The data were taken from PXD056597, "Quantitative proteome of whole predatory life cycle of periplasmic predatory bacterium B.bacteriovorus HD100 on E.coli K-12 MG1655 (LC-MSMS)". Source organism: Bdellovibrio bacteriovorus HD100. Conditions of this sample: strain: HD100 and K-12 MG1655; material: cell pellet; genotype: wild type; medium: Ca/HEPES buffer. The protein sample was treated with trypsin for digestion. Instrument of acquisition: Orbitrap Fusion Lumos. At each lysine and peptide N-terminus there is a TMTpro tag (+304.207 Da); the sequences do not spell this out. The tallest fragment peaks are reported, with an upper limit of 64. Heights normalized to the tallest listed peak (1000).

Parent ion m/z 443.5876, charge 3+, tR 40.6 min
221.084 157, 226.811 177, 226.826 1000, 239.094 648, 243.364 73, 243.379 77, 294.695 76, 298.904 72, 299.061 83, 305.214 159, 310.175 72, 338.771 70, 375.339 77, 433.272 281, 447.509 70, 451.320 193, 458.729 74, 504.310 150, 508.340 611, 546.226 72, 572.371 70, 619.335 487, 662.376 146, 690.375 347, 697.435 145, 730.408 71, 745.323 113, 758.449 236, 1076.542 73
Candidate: QADAMGK (confidence 0.99)
Modifications: only the fixed ones
Formula: C44[13C]14H99N11[15N]4O17S
Calculated mass: 1327.7415 Da
Matched intensity: 40%
Protein: Pilus assembly protein (B9G79_14540, A0A1Z3NB73)
Location: 195-201
Organism: Bdellovibrio bacteriovorus
Precursor neutral mass: 1327.741 Da
Stretches of unproven order: none
Assigned peaks: whole tag 305.214; b1 433.272; y1 451.320; b2 504.310; y2 508.340; b3 619.335; a4 662.376; b4 690.375